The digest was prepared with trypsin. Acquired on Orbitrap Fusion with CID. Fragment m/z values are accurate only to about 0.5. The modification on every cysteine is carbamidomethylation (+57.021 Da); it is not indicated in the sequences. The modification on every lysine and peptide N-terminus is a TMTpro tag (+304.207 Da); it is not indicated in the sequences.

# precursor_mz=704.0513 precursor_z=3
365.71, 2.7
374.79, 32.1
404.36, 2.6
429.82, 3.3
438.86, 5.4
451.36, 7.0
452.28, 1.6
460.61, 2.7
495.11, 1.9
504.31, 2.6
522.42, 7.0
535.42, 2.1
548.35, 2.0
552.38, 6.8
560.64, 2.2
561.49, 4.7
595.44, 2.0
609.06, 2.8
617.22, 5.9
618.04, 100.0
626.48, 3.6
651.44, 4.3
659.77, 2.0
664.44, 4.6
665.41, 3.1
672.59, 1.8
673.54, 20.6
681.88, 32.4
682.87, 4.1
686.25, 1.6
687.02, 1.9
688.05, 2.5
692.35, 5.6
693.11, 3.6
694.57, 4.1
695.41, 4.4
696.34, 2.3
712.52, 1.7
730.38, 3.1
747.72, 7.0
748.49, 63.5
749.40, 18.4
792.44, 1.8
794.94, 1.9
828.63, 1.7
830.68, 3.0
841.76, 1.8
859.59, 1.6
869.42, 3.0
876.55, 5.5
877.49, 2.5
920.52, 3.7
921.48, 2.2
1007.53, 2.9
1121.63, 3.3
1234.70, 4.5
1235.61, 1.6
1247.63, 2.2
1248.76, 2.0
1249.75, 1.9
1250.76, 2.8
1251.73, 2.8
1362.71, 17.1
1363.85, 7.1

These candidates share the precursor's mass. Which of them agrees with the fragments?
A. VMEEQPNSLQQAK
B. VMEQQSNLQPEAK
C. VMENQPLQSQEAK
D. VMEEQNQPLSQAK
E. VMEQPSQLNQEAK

(B)
Count the b and y ions that match: 8 for A, 20 for B, 6 for C, 8 for D and 8 for E.

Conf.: confident
Peak labels: 451.36 = y1 | 522.42 = y2 | 651.44 = y3 | 748.49 = y4 | 374.79 = y4++ | 876.55 = y5 | 438.86 = y5++ | 404.36 = b1 | 535.42 = b2 | 664.44 = b3 | 792.44 = b4 | 920.52 = b5 | 1007.53 = b6 | 1121.63 = b7 | 561.49 = b7++ | 1234.70 = b8 | 618.04 = b8++ | 1362.71 = b9 | 681.88 = b9++ | 452.28 = y1 isotope | 749.40 = y4 isotope | 877.49 = y5 isotope | 921.48 = b5 isotope | 1235.61 = b8 isotope | 1363.85 = b9 isotope